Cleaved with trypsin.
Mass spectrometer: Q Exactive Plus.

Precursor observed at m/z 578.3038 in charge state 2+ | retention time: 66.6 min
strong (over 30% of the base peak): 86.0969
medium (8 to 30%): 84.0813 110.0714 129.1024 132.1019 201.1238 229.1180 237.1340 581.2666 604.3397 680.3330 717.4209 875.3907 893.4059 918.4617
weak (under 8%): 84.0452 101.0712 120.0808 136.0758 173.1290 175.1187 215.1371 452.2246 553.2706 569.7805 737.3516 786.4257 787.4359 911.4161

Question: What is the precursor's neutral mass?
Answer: The calculation (m/z − 1.00728) × 2 returns 1154.593 Da.

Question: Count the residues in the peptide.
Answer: A total of 11 residues.

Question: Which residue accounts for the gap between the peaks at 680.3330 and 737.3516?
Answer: Observed difference: 57.0186. Matching residue: glycine (G). Residue mass: 57.0215.

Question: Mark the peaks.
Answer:
immonium E-H2O 84.0452
immonium L/I 86.0969
immonium Q 101.0712
immonium H 110.0714
y1 132.1019
a2 201.1238
b2 229.1180
int. HV 237.1340
int. SQHV 452.2246
a5 553.2706
precursor-NH3^2+ 569.7805
b5 581.2666
b6 680.3330
b7 737.3516
b9-H2O 893.4059
b9 911.4161

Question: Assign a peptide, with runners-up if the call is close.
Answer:
1) VESQHVGSSIL 99%

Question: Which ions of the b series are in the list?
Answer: b2, b5, b6, b7 and b9.